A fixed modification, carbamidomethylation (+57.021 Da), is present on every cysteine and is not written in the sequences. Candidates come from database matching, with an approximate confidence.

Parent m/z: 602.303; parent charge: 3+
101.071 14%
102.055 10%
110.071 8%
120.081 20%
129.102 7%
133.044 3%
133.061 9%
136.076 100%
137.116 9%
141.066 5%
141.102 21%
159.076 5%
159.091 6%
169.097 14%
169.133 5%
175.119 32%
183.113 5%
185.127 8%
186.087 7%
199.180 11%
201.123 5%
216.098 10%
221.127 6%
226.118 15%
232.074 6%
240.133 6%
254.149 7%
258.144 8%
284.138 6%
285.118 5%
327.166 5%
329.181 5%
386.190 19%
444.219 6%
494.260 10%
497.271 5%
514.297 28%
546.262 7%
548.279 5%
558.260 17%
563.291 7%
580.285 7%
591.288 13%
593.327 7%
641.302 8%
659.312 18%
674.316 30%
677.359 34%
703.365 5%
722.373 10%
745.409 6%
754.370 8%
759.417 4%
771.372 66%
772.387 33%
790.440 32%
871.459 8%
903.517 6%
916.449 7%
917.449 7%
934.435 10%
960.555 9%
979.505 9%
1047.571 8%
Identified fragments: 136.076 is Y immonium | 771.372 is y8+ | 175.119 is y1+ | 674.316 is y7+ | 141.102 is int PA-CO | 120.081 is F immonium | 386.190 is y8++ | 659.312 is b6+ | 226.118 is int PQ | 169.097 is int PA | 101.071 is Q immonium | 934.435 is y9+ | 641.302 is b6-H2O+ | 871.459 is b8+ | 546.262 is y5+ | 186.087 is int GQ | 327.166 is b3+
Proposed sequence: TPQFGQLVYPAGGAQDR
Estimated confidence: very high, 99%
Mods: none | Elemental formula: C80H121N23O25 | Theoretical neutral mass: 1803.8904 Da | Explained intensity: 47% | Backbone bonds with an ion: 7 of 16 | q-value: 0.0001 | Protein's organism: Homo sapiens | Order not shown by the fragments: T1-Q3, F4-Q6, L7-V8, A11-G12, G13-D16

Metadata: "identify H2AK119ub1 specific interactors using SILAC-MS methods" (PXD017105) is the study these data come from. The sample was obtained from Homo sapiens. Conditions of this sample: strain: HEK293T; material: nuclear extract pull-down; extract: mononucleosome pull-down, in-gel digest; bait: H2AK119ub1 mononucleosome and unmodified H2A mononucleosome mixed. The protease here was trypsin. Instrument and fragmentation method: Q Exactive, HCD.